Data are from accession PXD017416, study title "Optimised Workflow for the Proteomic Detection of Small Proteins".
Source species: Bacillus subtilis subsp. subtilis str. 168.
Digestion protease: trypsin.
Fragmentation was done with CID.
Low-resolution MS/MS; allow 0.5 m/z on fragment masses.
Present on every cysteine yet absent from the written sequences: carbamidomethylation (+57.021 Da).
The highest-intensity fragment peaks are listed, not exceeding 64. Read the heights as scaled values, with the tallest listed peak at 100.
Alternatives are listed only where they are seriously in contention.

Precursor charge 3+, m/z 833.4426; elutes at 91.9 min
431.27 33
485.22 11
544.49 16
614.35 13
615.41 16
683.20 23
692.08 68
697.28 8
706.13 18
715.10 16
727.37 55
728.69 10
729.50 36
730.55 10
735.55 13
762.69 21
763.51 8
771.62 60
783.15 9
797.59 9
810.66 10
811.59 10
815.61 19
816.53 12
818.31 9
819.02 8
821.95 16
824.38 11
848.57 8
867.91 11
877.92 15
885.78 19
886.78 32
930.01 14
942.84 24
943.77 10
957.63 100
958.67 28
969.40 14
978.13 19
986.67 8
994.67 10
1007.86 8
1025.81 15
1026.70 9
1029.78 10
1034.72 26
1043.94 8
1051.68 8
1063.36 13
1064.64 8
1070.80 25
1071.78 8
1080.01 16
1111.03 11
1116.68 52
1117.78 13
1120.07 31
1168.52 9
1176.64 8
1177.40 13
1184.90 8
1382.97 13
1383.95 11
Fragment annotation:
mz,ion
431.27,y4+
485.22,b4+
544.49,y5+
614.35,b5+
615.41,y6+
692.08,y13++
706.13,b13-H2O++
715.10,b13++
727.37,b6+
729.50,y7+
730.55,y7+ isotope
735.55,y14++
762.69,b14-H2O++
771.62,b14++
810.66,y8-H2O+ or b7-H2O+
811.59,y8-NH3+ or b7-NH3+
885.78,b16++
886.78,y17++
957.63,y9+
958.67,y9+ isotope
978.13,b18++
1007.86,y19++
1025.81,b19-H2O++
1029.78,b9+
1034.72,b19++
1063.36,b20++
1070.80,y10+
1071.78,y10+ isotope
1116.68,b10+
1117.78,b10+ isotope
1120.07,b21++
1176.64,b22++
1184.90,y11+
1382.97,y13+
1383.95,y13+ isotope
Top candidate: NKELEITNSSPTNIEVNALGINK (high, 99%)
Mods: none | Chemical formula: C106H180N30O39 | Calculated monoisotopic mass: 2497.3024 Da | Mass error: +1.4 ppm | Intensity explained: 71% | Source protein: 5-amino-6-(5-phospho-D-ribitylamino)uracil phosphatase YcsE (ycsE, P42962) | Protein positions: 155-177 | Organism: Bacillus subtilis | Order not shown by the fragments: N1-L4, T7-S9, P11-T12, E15-V16